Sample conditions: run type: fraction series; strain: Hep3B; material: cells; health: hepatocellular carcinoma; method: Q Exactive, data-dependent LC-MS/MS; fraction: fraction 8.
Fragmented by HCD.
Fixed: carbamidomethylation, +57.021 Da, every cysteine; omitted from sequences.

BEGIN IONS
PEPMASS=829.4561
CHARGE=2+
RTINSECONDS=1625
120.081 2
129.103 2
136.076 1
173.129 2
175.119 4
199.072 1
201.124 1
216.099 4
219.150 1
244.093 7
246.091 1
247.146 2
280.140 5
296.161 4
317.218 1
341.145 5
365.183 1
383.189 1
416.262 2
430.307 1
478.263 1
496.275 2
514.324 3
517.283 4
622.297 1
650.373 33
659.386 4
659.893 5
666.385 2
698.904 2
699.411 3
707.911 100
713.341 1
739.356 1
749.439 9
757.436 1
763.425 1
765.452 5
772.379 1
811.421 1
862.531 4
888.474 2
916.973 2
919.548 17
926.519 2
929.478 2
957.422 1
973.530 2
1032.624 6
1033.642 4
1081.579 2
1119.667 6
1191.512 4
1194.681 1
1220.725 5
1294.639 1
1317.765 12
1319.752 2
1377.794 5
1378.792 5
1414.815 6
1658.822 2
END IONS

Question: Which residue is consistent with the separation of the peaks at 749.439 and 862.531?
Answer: Taking the difference yields 113.092, in agreement with leucine or isoleucine (L/I), residue mass 113.084.

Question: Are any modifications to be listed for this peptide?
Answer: No modifications to list.

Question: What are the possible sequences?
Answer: {"NEPPTSLGLVPHQIR": "99%"}

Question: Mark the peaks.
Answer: int. SL-28 = 173.129 | y1 = 175.119 | int. SL = 201.124 | a2 = 216.099 | b2 = 244.093 | int. PPT = 296.161 | b3 = 341.145 | y3 = 416.262 | int. PPTSL = 496.275 | y5 = 650.373 | y12^2+ = 659.386 | y12^2+ 13C = 659.893 | y13-18^2+ = 698.904 | y13-18^2+ 13C = 699.411 | y13^2+ = 707.911 | b7 = 739.356 | y6 = 749.439 | y14-18^2+ = 763.425 | y7 = 862.531 | y8 = 919.548 | y9 = 1032.624 | y10 = 1119.667 | y12 = 1317.765 | y13 = 1414.815

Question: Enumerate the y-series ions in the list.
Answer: y1, y3, y5, y6, y7, y8, y9, y10, y12 and y13.

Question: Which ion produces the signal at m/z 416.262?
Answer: That's y3 at m/z 416.262, in other words the last 3 residues (QIR), charge 1+.